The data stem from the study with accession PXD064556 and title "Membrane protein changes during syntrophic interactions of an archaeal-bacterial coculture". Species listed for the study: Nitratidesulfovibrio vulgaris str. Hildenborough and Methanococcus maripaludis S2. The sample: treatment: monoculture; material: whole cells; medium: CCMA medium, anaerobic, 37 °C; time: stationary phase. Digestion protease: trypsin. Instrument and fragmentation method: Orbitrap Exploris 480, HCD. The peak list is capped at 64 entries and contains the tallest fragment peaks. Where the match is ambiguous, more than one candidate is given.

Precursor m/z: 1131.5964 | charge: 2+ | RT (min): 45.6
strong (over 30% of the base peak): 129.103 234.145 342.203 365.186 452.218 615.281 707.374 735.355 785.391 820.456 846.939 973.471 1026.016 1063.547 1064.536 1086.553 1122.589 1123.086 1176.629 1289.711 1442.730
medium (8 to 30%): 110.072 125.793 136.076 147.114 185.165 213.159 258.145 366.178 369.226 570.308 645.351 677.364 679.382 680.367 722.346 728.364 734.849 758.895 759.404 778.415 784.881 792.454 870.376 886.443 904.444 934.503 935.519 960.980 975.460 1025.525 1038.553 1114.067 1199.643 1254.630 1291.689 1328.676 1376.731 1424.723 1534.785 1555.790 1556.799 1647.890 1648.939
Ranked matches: {"VIELDHINEIISTGIYSMSK": 0.99}
Formula: C100H164N24O33S | Explained intensity: 82% | Taxon: Methanococcus maripaludis
Peak identities:
y1 147.114
y2 234.145
y3 365.186
y4 452.218
y5 615.281
y6 728.364
y7 785.391
y8 886.443
y9 973.471
y10 1086.553
y11 1199.643
y12 1328.676
y13 1442.730
y14 1555.790
y14^2 778.415
y15^2 846.939
y16^2 904.444
y17^2 960.980
y18^2 1025.525
b2 213.159
b3 342.203
b5 570.308
b6 707.374
b7 820.456
b8 934.503
b9 1063.547
b10 1176.629
b11 1289.711
b11^2 645.351
b12 1376.731
b14 1534.785
b15 1647.890
y1-H2O 129.103
y13-H2O 1424.723
b12-NH3^2 680.367
b14-H2O^2 758.895
b14-NH3^2 759.404
a2 185.165
a6 679.382
precursor-H2O^2 1122.589
precursor-NH3^2 1123.086
internal LDH 366.178
Imm-H 110.072
Imm-Y 136.076
y14 isotope 1556.799